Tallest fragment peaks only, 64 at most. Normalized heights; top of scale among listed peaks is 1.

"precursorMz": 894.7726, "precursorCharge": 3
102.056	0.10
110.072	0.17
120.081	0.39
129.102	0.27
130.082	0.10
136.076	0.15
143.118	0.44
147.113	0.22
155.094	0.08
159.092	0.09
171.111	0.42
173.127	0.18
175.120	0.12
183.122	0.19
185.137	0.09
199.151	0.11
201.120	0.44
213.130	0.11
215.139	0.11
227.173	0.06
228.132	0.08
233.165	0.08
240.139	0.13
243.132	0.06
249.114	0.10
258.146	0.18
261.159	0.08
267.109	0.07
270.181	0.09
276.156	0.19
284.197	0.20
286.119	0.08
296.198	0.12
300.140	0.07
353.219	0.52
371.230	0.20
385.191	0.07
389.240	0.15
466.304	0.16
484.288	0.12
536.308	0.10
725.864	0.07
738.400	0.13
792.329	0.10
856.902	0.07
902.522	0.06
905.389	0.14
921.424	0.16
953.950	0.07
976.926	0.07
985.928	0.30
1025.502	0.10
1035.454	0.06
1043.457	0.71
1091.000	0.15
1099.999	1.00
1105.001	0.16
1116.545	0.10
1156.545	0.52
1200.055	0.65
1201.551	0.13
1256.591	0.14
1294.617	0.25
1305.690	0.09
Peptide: GIISILDEEC[Methylthio]LRPGDATDTTFLEK
Estimated confidence: 99%
Modified residues: methylthio (MMTS) blocking on C10
Elemental formula: C115H188N28O41S2
Calculated monoisotopic mass: 2681.2928 Da
Explained intensity: 66%
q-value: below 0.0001
Protein: Unconventional myosin-Ic (MYO1C, Q5ZLA6)
Protein's organism: Gallus gallus
Order not fixed by the main ion series: G1-I2, D7-E8, C10-L11, P13-D15, A16-D18
Ion assignments: y1 147.113; y2 276.156; y3 389.240; y4 536.308; y6 738.400; y9 1025.502; y12 1294.617; y13++ 725.864; y15++ 856.902; y16++ 921.424; y18++ 1043.457; y19++ 1099.999; y20++ 1156.545; y21++ 1200.055; y22++ 1256.591; b2 171.111; b3 284.197; b4 371.230; y1-H2O 129.102; y2-H2O 258.146; y17-H2O++ 976.926; y19-H2O++ 1091.000; b4-H2O 353.219; b5-H2O 466.304; a2 143.118; int(LE-CO) 215.139; int(FL-CO) 233.165; int(LE) 243.132; int(FL) 261.159; E immonium 102.056; F immonium 120.081

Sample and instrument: The analysed material came from Gallus gallus. Experimental condition: strain: specific-pathogen-free White Leghorn; material: spleen; time: 4 days post-infection. Digested with trypsin. The instrument used was Q Exactive.